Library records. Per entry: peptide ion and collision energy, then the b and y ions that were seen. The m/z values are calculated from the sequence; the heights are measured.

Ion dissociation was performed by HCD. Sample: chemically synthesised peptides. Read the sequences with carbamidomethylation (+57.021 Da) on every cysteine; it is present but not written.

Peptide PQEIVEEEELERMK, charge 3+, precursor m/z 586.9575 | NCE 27
147.113	13	y(1)+
226.119	40	b(2)+
355.161	20	b(3)+
403.215	13	y(6)++
434.254	7	y(3)+
467.737	7	y(7)++
468.245	27	b(4)+
532.258	13	y(8)++
563.297	20	y(4)+
567.314	20	b(5)+
596.779	13	y(9)++
646.314	20	y(10)++
676.381	27	y(5)+
696.356	13	b(6)+
702.856	20	y(11)++
741.360	13	b(12)++
767.377	100	y(12)++
805.424	20	y(6)+
825.399	13	b(7)+
831.406	60	y(13)++
934.466	13	y(7)+
954.441	7	b(8)+

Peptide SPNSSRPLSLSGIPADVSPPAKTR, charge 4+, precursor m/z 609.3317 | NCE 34
175.119	7	y(1)+
185.092	16	b(2)+
276.167	3	y(2)+
286.679	16	y(5)++
299.135	2	b(3)+
315.154	2	b(6)++
335.206	70	y(6)++
378.722	14	y(7)++
380.212	14	y(11)+++
386.167	3	b(4)+
404.262	4	y(3)+
420.222	3	b(8)++
428.256	4	y(8)++
463.738	4	b(9)++
475.299	7	y(4)+
485.769	6	y(9)++
520.280	7	b(10)++
521.288	7	y(10)++
563.796	3	b(11)++
569.814	52	y(11)++
570.325	32	y(17)+++
572.352	61	y(5)+
592.307	18	b(12)++
626.356	3	y(12)++
629.300	5	b(6)+
648.849	9	b(13)++
654.867	2	y(13)++
669.404	100	y(6)+
697.375	2	b(14)++
698.383	2	y(14)++
756.436	55	y(7)+
790.407	2	b(16)++
798.441	2	y(16)++
839.437	4	b(8)+
855.505	12	y(8)+
926.469	5	b(9)+
970.532	15	y(9)+
1039.553	3	b(10)+
1041.569	7	y(10)+
1126.585	2	b(11)+
1138.621	16	y(11)+
1183.607	25	b(12)+
1296.691	17	b(13)+

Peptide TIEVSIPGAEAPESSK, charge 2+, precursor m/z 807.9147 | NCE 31
215.139	15	b(2)+
321.177	3	y(3)+
344.182	17	b(3)+
443.250	5	b(4)+
486.735	4	y(10)++
530.282	4	b(5)+
547.272	28	y(5)+
618.309	11	y(6)+
747.352	3	y(7)+
818.389	2	y(8)+
875.411	4	y(9)+
972.463	100	y(10)+
1085.547	5	y(11)+
1172.579	12	y(12)+
1271.648	4	y(13)+
1400.690	4	y(14)+

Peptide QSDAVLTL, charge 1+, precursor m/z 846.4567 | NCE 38
132.102	4	y(1)+
216.098	53	b(2)+
233.150	15	y(2)+
331.125	100	b(3)+
402.162	97	b(4)+
501.230	11	b(5)+

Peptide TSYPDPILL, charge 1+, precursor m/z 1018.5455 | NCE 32
189.087	5	b(2)+
245.186	30	y(2)+
352.150	12	b(3)+
358.270	4	y(3)+
449.203	4	b(4)+
455.323	100	y(4)+
564.230	10	b(5)+
570.350	5	y(5)+
661.283	4	b(6)+
667.403	66	y(6)+
774.367	13	b(7)+
830.466	21	y(7)+
887.451	6	b(8)+

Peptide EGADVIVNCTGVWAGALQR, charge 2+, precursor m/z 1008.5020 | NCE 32
175.119	17	y(1)+
187.071	6	b(2)+
373.135	26	b(4)+
416.262	5	y(3)+
472.204	38	b(5)+
487.299	6	y(4)+
544.320	26	y(5)+
585.288	20	b(6)+
615.357	26	y(6)+
684.356	7	b(7)+
801.437	49	y(7)+
900.505	8	y(8)+
957.526	37	y(9)+
1058.574	31	y(10)+
1218.605	39	y(11)+
1332.648	100	y(12)+
1431.716	98	y(13)+
1544.800	36	y(14)+

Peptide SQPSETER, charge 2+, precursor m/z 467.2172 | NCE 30
175.119	4	y(1)+
216.098	28	b(2)+
359.672	33	y(6)++
405.209	4	y(3)+
534.252	4	y(4)+
621.284	12	y(5)+
718.337	100	y(6)+

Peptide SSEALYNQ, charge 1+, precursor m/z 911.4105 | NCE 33
147.076	26	y(1)+
175.071	10	b(2)+
261.119	49	y(2)+
304.114	42	b(3)+
375.151	100	b(4)+
424.183	19	y(3)+
488.235	32	b(5)+
651.298	7	b(6)+

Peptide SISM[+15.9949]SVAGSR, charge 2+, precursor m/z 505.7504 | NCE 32
175.119	12	y(1)+
201.123	48	b(2)+
262.151	5	y(2)+
288.155	14	b(3)+
319.172	18	y(3)+
362.176	9	y(7)++
390.210	46	y(4)+
405.692	15	y(8)++
462.234	8	y(9)++
489.278	27	y(5)+
576.310	100	y(6)+
723.345	25	y(7)+
810.377	99	y(8)+

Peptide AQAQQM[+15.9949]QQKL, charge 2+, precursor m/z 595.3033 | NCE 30
200.103	100	b(2)+
271.140	22	b(3)+
388.255	34	y(3)+
495.755	17	y(8)++
516.314	14	y(4)+
791.408	31	y(6)+
802.351	15	b(7)+
919.467	19	y(7)+
990.504	49	y(8)+

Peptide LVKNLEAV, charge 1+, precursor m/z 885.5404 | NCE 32
213.160	15	b(2)+
318.166	6	y(3)+
341.255	9	b(3)+
455.298	100	b(4)+
568.382	51	b(5)+
673.388	70	y(6)+
697.424	43	b(6)+
768.461	36	b(7)+